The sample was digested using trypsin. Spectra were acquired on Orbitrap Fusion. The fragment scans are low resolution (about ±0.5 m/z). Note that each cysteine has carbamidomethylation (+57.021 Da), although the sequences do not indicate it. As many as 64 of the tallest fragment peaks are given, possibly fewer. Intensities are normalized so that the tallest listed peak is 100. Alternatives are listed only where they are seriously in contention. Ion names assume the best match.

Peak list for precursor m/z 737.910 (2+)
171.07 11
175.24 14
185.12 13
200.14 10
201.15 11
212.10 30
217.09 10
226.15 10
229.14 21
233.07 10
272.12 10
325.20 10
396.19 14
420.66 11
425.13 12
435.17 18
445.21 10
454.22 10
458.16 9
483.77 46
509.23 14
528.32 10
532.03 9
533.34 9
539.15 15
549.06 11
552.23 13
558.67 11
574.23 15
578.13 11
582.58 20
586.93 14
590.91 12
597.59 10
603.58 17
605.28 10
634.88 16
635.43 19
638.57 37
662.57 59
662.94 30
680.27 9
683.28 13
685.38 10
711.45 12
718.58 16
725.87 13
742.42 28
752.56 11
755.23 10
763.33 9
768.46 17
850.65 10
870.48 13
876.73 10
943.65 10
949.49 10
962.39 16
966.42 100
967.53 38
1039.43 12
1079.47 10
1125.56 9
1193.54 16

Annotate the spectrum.
435.17 is y7 2+, 966.42 is y8 +P, 483.77 is y8 2+, 1079.47 is y9 +L, 1193.54 is y10 +N, 185.12 is b2 +AL, 396.19 is b4 +PN, 509.23 is b5 +L, 685.38 is b7-H2O, 967.53 is y8 M+1

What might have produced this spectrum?
ALPNLPPNQQNLR [99%]

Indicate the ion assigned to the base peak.
Identity of m/z 966.42: y8 - the last 8 residues (PPNQQNLR), charge 1+.

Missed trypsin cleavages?
Missed cleavages: none.

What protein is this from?
Translation initiation factor 1 (EIF-1/SUI1) (Tery_3343, Q10Z78), residues 36 to 48.